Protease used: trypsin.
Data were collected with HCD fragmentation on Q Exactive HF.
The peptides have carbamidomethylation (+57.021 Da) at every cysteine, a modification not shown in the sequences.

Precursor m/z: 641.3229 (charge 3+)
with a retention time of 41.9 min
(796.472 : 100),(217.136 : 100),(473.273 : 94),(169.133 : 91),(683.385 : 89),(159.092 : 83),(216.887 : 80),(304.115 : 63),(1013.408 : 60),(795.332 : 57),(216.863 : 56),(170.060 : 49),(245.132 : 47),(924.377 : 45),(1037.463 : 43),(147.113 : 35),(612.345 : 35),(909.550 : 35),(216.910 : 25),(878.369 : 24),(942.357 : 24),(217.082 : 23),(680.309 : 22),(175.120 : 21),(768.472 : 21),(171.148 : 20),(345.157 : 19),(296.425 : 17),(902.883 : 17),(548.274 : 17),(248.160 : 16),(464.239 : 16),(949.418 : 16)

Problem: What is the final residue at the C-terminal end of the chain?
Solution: K, lysine.

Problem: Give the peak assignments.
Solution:
  147.11 y1
  464.24 y4
  680.31 y6
  795.33 y7
  942.36 y8
  1013.41 y9
  612.35 b5
  683.39 b6
  796.47 b7
  909.55 b8
  159.09 y3-H2O^2
  878.37 y8-CH4SO
  768.47 a7
  217.08 internal-DT

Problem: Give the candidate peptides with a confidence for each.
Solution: VREVQALLAM[Oxidation]DTDETSK - almost certain

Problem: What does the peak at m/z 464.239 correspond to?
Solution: The m/z 464.239 peak is y4, meaning the last 4 residues (ETSK), charge 1+.